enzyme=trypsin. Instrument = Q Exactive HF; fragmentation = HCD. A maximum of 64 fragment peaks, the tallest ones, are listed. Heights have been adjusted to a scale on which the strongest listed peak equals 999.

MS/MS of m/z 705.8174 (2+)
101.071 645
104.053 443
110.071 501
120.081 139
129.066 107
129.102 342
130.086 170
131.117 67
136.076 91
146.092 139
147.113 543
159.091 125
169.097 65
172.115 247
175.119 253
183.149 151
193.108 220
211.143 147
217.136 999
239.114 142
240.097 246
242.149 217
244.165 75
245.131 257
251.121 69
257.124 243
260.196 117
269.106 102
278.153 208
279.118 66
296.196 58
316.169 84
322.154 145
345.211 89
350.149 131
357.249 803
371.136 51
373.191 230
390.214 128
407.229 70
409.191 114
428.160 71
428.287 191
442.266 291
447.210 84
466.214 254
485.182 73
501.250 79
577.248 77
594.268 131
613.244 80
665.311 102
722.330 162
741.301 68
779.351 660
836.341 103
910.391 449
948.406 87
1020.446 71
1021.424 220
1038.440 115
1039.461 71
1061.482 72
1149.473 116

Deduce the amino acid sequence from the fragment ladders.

Precursor m/z = 705.8174, charge = 2+, neutral mass = 1409.620 Da.

y ladder from the C-terminus, baseline water + proton = 19.018:
y1 147.113: +128.095 = K
y2 278.153: +131.040 = M
y3 409.191: +131.038 = M
y4 466.214: +57.023 = G
y5 594.268: +128.054 = Q
y6 665.311: +71.043 = A
y7 722.330: +57.019 = G
y8 779.351: +57.021 = G
y9 910.391: +131.040 = M
Step from the last y ion to MH+: 500.24 = a gap that this step does not resolve

The b series goes from the N-terminus, and its starting value is a proton (1.007):
b2 245.131: +244.124 = a gap that fits F + P, or L/I + M (order open)
b3 373.191: +128.060 = Q
b4 501.250: +128.059 = Q

Sequence with mass gaps: [gap 244.124]QQMGGAQGMMK.

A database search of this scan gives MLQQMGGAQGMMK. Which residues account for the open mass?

Gap 244.124 -> ML (244.125)
The peptide's calculated mass is 1409.629 Da.

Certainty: probable, 90%
Fragment ions:
Imm-Q 101.071
Imm-M 104.053
internal-GA 129.066
y1-H2O 129.102
y1-NH3 130.086
y1 147.113
a2 217.136
internal-LQ 242.149
b2 245.131
internal-QQ 257.124
y2 278.153
b3 373.191
y3 409.191
y4 466.214
b4 501.250
y5-NH3 577.248
y5 594.268
y6 665.311
y7 722.330
y8 779.351
y9 910.391
y10-NH3 1021.424
y11-NH3 1149.473